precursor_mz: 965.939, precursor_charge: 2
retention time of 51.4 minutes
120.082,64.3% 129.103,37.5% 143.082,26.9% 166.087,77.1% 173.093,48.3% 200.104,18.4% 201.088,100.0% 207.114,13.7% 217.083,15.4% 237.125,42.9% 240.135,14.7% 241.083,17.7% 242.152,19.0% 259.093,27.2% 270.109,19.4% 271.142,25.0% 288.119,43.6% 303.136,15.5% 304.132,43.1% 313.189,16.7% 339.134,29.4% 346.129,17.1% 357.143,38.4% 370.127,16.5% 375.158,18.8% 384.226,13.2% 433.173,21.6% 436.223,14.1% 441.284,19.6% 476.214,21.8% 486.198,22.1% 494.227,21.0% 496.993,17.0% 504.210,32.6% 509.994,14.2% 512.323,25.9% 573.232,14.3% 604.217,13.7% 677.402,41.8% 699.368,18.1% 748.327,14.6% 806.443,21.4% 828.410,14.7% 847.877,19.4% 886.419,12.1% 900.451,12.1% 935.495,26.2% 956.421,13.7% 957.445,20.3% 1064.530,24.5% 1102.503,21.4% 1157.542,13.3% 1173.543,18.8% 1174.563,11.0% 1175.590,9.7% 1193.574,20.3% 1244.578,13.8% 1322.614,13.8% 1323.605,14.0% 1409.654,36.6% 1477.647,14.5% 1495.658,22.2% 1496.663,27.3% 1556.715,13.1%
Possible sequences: {"AESSFSEEEEEKLQAAF": "99%"}
PTMs: none
Elemental formula: C83H123N19O34
Share of listed intensity explained: 65%
Bond coverage: 13 of 16
Precursor neutral mass: 1929.863 Da
Residues whose order the peaks leave open: A1-E2, K12-L13, Q14-A15
Annotation: 120.082: imm F, 143.082: internal AA, 166.087: y1, 173.093: a2, 200.104: internal QA, 201.088: b2, 217.083: internal ES, 237.125: y2, 241.083: internal EE-H2O, 242.152: internal LQ, 259.093: internal EE, 270.109: b3-H2O, 271.142: internal QAA, 288.119: b3, 313.189: internal LQA, 346.129: internal SEE, 357.143: b4-H2O, 375.158: b4, 384.226: internal LQAA, 436.223: y4, 441.284: internal KLQA, 504.210: b5-H2O, 677.402: y6, 748.327: b13^2, 806.443: y7, 847.877: b15^2, 935.495: y8, 1064.530: y9, 1193.574: y10, 1322.614: y11, 1409.654: y12, 1477.647: b13-H2O, 1495.658: b13, 1496.663: b13+i, 1556.715: y13

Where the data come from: The sample originates from Homo sapiens. For these spectra the fragmentation method was HCD.